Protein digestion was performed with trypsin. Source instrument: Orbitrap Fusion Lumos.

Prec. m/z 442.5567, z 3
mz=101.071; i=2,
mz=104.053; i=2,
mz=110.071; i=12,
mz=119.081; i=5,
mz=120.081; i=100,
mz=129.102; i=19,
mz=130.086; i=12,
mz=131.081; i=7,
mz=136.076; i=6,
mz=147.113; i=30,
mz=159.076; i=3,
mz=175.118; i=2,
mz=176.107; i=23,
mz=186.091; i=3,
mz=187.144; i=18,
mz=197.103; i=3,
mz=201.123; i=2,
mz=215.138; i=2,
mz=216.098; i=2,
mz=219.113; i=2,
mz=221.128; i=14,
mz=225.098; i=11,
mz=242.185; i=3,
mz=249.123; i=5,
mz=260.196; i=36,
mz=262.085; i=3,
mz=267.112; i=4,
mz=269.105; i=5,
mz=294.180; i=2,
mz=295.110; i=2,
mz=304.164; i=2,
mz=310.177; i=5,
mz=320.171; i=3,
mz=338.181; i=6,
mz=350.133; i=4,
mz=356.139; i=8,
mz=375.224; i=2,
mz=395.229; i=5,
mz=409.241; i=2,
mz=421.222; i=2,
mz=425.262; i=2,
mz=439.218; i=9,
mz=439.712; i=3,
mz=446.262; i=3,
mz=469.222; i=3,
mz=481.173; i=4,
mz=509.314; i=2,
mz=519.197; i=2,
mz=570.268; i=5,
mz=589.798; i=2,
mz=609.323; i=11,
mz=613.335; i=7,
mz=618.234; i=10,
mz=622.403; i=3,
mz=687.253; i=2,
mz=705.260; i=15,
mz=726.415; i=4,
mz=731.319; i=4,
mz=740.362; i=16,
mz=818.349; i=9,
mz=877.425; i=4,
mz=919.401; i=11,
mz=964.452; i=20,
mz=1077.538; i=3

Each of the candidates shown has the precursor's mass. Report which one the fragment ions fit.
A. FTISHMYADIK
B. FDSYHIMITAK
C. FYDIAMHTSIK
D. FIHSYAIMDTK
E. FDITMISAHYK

Option A. A count of matched b and y ions gives 12 for A, 3 for B, 3 for C, 3 for D and 3 for E.

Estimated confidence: 0.99
Labelled peaks:
104.053: immonium M
110.071: immonium H
120.081: immonium F
129.102: y1-H2O
130.086: y1-NH3
136.076: immonium Y
147.113: y1
187.144: int(TI-CO)
197.103: int(SH-CO)
201.123: int(IS)
215.138: int(TI)
221.128: a2
225.098: int(SH)
242.185: y2-H2O
249.123: b2
260.196: y2
269.105: int(HM)
295.110: int(MY)
320.171: int(ISH-H2O)
338.181: int(ISH)
350.133: int(YAD)
356.139: int(SHM)
375.224: y3
439.218: y7++
446.262: y4
469.222: int(ISHM)
481.173: int(MYAD)
589.798: y10++
609.323: y5
740.362: y6
877.425: y7
964.452: y8
1077.538: y9